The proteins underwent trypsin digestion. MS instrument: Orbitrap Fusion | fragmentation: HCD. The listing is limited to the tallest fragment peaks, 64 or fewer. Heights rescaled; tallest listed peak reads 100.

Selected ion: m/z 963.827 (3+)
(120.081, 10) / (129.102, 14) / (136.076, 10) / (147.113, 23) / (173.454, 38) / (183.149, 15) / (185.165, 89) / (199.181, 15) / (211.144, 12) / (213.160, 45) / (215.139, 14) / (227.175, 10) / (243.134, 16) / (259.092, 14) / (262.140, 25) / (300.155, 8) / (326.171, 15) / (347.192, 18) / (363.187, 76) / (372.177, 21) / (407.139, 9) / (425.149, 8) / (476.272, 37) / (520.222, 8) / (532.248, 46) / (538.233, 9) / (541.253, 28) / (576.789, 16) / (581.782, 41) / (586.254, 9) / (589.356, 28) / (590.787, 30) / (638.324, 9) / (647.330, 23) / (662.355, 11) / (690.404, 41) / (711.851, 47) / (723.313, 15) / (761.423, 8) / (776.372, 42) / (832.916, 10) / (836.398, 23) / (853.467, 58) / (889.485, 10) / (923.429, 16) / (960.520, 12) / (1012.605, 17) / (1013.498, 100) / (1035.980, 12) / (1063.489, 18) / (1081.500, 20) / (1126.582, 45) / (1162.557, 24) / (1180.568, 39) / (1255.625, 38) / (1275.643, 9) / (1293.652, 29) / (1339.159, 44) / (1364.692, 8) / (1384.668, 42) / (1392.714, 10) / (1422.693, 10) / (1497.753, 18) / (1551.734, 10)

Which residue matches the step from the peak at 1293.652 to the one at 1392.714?
The residue mass of valine (V) is 99.068, which matches the gap of 99.062.

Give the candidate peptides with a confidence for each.
LVPLDMEHLSGTVIEELC(+57.02)YTLITDK [99%]

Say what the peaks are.
129.102 → y1-H2O
136.076 → imm(Y)
147.113 → y1
183.149 → int PL-CO
185.165 → a2
211.144 → int PL
213.160 → b2
215.139 → int TL
243.134 → int IE
259.092 → int EE
262.140 → y2
326.171 → int PLD
363.187 → y3
372.177 → int IEE
407.139 → int C(+57.02)YT-H2O
425.149 → int C(+57.02)YT
476.272 → y4
538.233 → int LC(+57.02)YT
586.254 → int PLDME
589.356 → y5
638.324 → b12-H2O++
647.330 → b12++
690.404 → y6
723.313 → int PLDMEH
853.467 → y7
1013.498 → y8
1126.582 → y9
1255.625 → y10
1275.643 → b12-H2O
1293.652 → b12
1339.159 → y23++
1384.668 → y11
1392.714 → b13
1497.753 → y12
Likely co-fragmented peptide: LISSDKVVGIIGELTSTNTAQVMAIAEK (3+, m/z 963.53): b2 227.175, y3 347.192, y6 662.355, y7 761.423, y8 889.485, y9 960.520, b10 1012.605